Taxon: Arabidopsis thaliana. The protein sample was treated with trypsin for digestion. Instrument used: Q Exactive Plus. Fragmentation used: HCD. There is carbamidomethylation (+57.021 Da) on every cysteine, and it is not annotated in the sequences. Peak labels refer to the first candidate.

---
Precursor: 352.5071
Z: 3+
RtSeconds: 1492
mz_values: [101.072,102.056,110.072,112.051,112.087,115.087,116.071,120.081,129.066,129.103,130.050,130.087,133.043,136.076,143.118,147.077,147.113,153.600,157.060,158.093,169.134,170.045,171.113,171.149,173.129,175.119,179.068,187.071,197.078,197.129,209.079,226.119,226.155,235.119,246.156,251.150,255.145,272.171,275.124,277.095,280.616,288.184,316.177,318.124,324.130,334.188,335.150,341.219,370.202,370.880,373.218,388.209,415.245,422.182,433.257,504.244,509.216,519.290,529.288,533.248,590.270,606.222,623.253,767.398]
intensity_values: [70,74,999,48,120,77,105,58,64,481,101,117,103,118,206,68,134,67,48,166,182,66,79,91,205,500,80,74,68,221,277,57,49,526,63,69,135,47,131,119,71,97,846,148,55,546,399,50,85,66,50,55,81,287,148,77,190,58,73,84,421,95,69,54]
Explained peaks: y1 +R 175.119 | y2 +C 335.150 | y3 +S 422.182 | y4 +S 509.216 | y5 +N 623.253 | b2 +HP 235.119 | b3 +V 334.188 | b4 +V 433.257 | y1-NH3 158.093 | y2-NH3 318.124 | b3-H2O 316.177 | b4-H2O 415.245 | b5-H2O 529.288 | int. PV-CO 169.134 | int. PV 197.129 | immonium H 110.072 | immonium R-NH3 112.087 | immonium C(cam) 133.043
Proposed peptides:
- HPVVNSSCR (confidence 0.99)
Mods: only the fixed ones; Calculated monoisotopic mass: 1054.4978 Da; Intensity explained: 54%; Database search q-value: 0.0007; Precursor neutral mass: 1054.499 Da; Stretches of unproven order: H1-P2